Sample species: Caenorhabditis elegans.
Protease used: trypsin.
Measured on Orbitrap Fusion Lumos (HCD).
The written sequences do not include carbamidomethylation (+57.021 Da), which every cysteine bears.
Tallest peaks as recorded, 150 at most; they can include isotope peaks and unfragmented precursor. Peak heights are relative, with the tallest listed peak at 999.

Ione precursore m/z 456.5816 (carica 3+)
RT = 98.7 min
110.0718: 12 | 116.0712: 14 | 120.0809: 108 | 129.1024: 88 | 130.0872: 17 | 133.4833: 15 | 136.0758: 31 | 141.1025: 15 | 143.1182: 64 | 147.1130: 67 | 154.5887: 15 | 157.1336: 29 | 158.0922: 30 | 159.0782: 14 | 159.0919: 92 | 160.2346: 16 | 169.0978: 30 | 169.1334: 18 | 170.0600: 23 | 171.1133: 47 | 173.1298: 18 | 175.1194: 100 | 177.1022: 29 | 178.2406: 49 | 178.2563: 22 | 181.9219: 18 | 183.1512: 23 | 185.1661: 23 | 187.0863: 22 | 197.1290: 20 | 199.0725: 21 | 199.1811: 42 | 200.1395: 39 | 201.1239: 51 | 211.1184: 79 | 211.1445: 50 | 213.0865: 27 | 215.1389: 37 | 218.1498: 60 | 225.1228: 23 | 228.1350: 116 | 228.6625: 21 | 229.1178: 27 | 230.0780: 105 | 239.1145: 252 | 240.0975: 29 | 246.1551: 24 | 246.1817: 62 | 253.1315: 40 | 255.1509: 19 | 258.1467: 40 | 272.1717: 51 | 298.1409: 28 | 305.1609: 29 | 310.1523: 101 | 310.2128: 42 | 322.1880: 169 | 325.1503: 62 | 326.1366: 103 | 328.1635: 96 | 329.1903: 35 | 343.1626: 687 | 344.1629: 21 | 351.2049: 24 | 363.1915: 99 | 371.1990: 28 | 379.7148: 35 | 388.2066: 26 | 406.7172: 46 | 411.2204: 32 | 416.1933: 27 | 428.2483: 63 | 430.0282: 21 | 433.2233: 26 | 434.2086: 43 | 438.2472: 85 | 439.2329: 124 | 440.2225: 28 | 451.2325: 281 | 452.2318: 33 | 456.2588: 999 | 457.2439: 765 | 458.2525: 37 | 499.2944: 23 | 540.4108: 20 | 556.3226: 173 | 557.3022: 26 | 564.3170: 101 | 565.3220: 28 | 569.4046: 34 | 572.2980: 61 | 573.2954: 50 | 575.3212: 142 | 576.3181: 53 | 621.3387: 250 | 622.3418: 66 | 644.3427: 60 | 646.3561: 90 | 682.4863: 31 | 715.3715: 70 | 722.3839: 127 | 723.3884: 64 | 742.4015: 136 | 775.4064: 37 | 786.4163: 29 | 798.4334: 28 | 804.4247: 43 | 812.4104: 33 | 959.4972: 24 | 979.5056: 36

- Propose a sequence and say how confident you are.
  KELGFATGIEFR
Chance of being right: 0.99
Competing matches: none

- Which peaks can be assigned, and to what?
  y1 +R: 175.1194
y2 +F: 322.1880
y3 +E: 451.2325
y4 +I: 564.3170
y5 +G: 621.3387
y6 +T: 722.3839
b2 +KE: 258.1467
b4 +LG: 428.2483
b5 +F: 575.3212
b6 +A: 646.3561
b8 +TG: 804.4247
y1-NH3: 158.0922
y2-NH3: 305.1609
y3-H2O: 433.2233
y3-NH3: 434.2086
y7-H2O: 775.4064
y7-H2O++: 388.2066
y9-H2O: 979.5056
b4-NH3: 411.2204
b5-H2O: 557.3022
b8-H2O: 786.4163
imm(F): 120.0809
y3 M+1: 452.2318
y4 M+1: 565.3220
y5 M+1: 622.3418
y6 M+1: 723.3884

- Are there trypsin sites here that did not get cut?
  After K1; 1 in total.